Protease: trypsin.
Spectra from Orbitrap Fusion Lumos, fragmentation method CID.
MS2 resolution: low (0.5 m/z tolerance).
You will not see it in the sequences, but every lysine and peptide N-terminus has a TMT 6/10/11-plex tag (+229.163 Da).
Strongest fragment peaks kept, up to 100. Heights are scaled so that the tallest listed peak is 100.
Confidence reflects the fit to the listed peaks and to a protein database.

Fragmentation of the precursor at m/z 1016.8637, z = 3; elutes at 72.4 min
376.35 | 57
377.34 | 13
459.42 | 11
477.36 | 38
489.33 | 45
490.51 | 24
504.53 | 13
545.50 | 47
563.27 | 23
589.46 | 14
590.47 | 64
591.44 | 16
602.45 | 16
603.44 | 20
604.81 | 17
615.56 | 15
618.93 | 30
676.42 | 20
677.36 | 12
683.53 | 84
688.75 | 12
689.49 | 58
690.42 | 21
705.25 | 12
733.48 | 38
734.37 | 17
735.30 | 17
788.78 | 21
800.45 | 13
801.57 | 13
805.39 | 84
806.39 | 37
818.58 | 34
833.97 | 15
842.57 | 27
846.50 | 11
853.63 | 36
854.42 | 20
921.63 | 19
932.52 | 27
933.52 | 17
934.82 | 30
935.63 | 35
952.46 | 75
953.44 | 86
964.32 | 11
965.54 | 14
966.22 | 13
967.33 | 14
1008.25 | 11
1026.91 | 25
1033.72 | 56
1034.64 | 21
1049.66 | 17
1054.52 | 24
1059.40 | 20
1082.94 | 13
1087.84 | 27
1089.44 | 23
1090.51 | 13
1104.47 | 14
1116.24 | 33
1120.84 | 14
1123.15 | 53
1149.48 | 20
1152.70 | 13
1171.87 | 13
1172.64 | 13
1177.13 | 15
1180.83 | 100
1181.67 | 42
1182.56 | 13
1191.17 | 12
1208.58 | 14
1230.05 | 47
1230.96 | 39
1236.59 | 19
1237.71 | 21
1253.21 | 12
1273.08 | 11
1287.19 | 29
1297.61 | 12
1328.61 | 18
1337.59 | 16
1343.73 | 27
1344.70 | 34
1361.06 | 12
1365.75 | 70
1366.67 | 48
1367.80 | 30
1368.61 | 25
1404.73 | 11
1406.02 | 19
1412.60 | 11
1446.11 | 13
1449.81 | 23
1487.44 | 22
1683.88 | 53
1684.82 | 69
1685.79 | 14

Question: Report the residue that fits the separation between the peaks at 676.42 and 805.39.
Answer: Delta = 128.97; match: glutamate (E) (residue mass 129.04).

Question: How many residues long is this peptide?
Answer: Peptide length = 21 residues.

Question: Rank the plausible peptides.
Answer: SFVLEFHFEPNEYFTNEVLTK, 99%

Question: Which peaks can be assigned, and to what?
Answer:
1180.83,b17²⁺ or y8
683.53,b9²⁺
805.39,b5
952.46,b6
1365.75,b9
590.47,y3
689.49,y4
376.35,y1
1033.72,y7
1683.88,y12
1366.67,b9 isotope
545.50,b7²⁺
1230.05,b18²⁺
477.36,y2
806.39,b5 isotope
853.63,b12²⁺
818.58,y5
1116.24,b16²⁺
934.82,b13²⁺
618.93,b8²⁺
842.57,y12²⁺
1343.73,y9
932.52,y6
1034.64,y7 isotope
690.42,y4 isotope
676.42,b4
1059.40,b15²⁺
933.52,y6 isotope
591.44,y3 isotope
377.34,y1 isotope
677.36,b4 isotope

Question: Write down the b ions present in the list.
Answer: b4, b5, b6, b7, b8, b9, b12, b13, b15, b16 and b18.

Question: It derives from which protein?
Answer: Nucleosome assembly protein 1-like 1 (NAP1L1, P55209), residues 211 to 231.